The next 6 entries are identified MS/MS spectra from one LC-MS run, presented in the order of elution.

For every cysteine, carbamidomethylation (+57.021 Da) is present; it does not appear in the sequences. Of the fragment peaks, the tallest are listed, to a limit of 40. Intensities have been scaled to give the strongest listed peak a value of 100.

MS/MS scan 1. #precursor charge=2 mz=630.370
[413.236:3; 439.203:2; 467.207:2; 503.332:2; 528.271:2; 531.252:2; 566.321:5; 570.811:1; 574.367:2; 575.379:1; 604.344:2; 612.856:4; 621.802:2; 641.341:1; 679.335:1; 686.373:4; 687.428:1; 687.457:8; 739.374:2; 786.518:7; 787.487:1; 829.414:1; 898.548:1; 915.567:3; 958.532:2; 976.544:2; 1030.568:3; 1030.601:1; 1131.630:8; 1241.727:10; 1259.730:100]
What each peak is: y4 (503.332), y5 (574.367), y6 (687.457), y7 (786.518), y8 (915.567), y9 (1030.601), y10 (1131.630), y10^2 (566.321), b6 (686.373), y8-NH3 (898.548), precursor (1259.730)
Call: KTDEVIASLKR [99%]
Chemical formula: C54H98N16O18
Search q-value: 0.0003
Stretches of unproven order: S8-R11

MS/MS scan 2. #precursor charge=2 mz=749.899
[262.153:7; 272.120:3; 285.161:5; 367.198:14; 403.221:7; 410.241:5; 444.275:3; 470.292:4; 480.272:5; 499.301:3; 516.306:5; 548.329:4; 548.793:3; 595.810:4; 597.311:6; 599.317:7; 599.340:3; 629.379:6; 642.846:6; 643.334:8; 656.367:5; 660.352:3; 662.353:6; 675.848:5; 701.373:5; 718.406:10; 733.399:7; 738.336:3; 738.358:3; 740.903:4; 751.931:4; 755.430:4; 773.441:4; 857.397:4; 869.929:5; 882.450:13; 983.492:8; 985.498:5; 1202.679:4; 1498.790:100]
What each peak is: y4 (597.311), y7 (882.450), y8 (983.492), y9^2 (548.793), y10^2 (599.317), y11^2 (642.846), b4 (403.221), b5 (516.306), b8 (773.441), b6-H2O (599.340), b7-H2O (656.367), b8-H2O (755.430), precursor-H2O^2 (740.903), precursor (1498.790)
Call: LTSTITGVEM(ox)FRK [99%]
Chemical formula: C65H111N17O21S
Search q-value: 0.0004
Stretches of unproven order: L1-T2, G7-V8, M10-K13

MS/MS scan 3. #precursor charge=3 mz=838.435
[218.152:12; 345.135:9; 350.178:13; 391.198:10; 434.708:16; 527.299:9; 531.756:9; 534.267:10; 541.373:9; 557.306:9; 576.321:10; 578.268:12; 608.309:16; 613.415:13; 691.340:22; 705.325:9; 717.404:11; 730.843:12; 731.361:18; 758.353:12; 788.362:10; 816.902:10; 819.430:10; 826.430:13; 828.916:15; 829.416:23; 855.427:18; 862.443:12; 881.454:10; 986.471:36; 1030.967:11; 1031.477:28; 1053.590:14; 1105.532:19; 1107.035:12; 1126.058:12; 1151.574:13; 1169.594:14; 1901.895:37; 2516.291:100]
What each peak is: y2 (218.152), y6^2 (350.178), y8 (855.427), y9 (986.471), y13^2 (730.843), y18 (1901.895), b5 (541.373), b11 (1053.590), b11^2 (527.299), y7-NH3^2 (391.198), y10-H2O^2 (534.267)
Call: KVIISAPSADAPMFVMGVNHETAK [90%]
Chemical formula: C111H181N29O33S2
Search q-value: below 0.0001
Stretches of unproven order: K1-S5, P7-A11, P12-V15, G17-V18, N19-T22, A23-K24

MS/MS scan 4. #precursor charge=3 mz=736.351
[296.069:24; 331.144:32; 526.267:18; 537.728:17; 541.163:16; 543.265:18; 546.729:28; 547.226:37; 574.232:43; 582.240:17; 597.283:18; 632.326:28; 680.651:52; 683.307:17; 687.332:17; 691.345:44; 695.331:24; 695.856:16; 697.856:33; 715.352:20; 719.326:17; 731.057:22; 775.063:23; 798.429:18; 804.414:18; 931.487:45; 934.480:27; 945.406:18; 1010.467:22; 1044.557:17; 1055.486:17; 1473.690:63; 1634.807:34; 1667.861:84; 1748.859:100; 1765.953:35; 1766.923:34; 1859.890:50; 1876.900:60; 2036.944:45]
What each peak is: y5 (543.265), y8 (931.487), y9 (1044.557), y12^2 (695.856), y16 (1748.859), y17 (1876.900), y18 (2036.944), b3 (331.144), b5 (574.232), b9 (945.406), y12-NH3^2 (687.332), y17-NH3 (1859.890), y18-NH3^2 (1010.467)
Call: VACQDATAQM(ox)ALLQFMHAGK [90%]
Chemical formula: C93H151N27O29S3
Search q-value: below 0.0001
Stretches of unproven order: V1-A2, A6-A8, M10-A11, L13-F15, M16-K20

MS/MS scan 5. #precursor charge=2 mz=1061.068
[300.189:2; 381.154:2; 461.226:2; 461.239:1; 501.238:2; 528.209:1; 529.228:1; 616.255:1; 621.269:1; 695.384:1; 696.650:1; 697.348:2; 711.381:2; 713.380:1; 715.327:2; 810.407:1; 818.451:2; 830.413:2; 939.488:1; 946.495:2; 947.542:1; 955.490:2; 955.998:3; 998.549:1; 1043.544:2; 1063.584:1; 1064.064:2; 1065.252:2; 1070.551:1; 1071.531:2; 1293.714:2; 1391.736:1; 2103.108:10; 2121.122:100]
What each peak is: y4 (461.239), y6 (711.381), y11 (1293.714), y14^2 (818.451), b3 (300.189), b7 (713.380), b10 (1070.551), y12-NH3 (1391.736), b7-H2O (695.384), b8-H2O (810.407), precursor (2121.122)
Call: LVSADNLDELINLLHNEAK [90%]
Chemical formula: C92H153N25O32
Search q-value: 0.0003
Stretches of unproven order: L1-S3, A4-D5, N6-L7, E9-L10, I11-L13, L14-H15, N16-K19

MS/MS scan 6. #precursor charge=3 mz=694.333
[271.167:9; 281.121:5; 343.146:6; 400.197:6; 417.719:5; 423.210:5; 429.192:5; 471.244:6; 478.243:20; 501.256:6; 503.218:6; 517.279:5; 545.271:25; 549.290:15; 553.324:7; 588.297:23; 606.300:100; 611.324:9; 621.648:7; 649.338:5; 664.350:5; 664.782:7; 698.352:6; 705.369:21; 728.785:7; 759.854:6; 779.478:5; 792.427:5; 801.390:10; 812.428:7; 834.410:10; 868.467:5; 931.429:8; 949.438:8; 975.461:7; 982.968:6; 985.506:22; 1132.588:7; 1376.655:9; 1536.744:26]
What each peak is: y4 (478.243), y5 (549.290), y6 (606.300), y7 (705.369), y8 (834.410), y9 (949.438), y14 (1536.744), b6 (545.271), b10 (985.506), b13 (1376.655), y6-H2O (588.297), y9-H2O (931.429), y14-H2O^2 (759.854), y19-NH3^2 (982.968), a6 (517.279)
Call: VGSGPFPTELFDEVGATMAR [90%]
Chemical formula: C92H141N23O30S
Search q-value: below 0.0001
Stretches of unproven order: V1-F6, P7-L10, T17-R20

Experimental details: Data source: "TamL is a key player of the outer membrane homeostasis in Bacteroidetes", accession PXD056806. This one is from Flavobacterium johnsoniae. Experimental condition: medium: CYE medium. The peptides come from proteins digested with trypsin. These spectra were measured on timsTOF Pro.